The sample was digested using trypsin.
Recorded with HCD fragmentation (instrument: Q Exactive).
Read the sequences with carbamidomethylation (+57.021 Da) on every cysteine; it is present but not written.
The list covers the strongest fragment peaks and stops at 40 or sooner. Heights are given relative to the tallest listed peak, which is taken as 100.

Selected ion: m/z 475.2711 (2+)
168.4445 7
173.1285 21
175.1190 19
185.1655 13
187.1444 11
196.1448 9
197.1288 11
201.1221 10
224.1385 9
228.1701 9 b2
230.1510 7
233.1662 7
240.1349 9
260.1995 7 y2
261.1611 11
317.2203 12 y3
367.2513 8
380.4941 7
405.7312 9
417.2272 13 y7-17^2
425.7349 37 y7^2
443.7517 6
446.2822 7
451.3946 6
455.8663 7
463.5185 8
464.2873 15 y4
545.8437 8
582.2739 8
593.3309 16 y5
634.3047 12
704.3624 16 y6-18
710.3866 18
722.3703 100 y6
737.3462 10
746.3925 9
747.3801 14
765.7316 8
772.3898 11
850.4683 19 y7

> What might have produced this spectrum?
VKEEFGLK
P(correct): 99%

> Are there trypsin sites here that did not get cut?
1 found, after K2.

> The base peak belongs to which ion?
m/z 722.3703 is identified as y6, representing the last 6 residues (EEFGLK), charge 1+.

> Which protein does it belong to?
2-dehydro-3-deoxyphosphooctonate aldolase (kdsA, O66496), residues 70 to 77.